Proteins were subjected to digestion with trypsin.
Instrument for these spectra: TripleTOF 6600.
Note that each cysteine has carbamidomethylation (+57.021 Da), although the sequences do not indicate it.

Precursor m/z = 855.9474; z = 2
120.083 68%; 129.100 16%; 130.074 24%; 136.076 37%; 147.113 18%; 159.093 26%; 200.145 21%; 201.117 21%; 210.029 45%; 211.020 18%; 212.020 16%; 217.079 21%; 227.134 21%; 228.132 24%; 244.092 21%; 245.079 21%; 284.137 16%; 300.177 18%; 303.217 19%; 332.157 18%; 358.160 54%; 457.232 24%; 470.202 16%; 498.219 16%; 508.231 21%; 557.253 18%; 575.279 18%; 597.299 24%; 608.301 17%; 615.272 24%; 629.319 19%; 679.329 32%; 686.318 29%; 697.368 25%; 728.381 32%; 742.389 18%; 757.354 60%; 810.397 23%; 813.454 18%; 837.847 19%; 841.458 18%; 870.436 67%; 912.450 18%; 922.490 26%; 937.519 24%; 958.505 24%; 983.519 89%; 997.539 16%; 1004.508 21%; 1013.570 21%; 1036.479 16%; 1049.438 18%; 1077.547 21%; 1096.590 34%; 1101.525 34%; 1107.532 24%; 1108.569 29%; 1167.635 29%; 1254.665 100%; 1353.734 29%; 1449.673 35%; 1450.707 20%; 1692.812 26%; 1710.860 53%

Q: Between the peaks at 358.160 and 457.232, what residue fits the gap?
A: Spacing 99.072 -> valine (V), residue mass 99.068.

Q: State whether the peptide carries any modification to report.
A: Negative.

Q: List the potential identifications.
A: {"EDLVSALILAESEGHK": "98%"}

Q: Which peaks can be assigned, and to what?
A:
y12+ 1254.665
y9+ 983.519
y8+ 870.436
y7+ 757.354
b3+ 358.160
y10+ 1096.590
b7+ 728.381
y6+ 686.318
y13+ 1353.734
y11+ 1167.635
b6-H2O+ 597.299
b4+ 457.232
b2+ 245.079
a2+ 217.079
b8+ 841.458
y1+ 147.113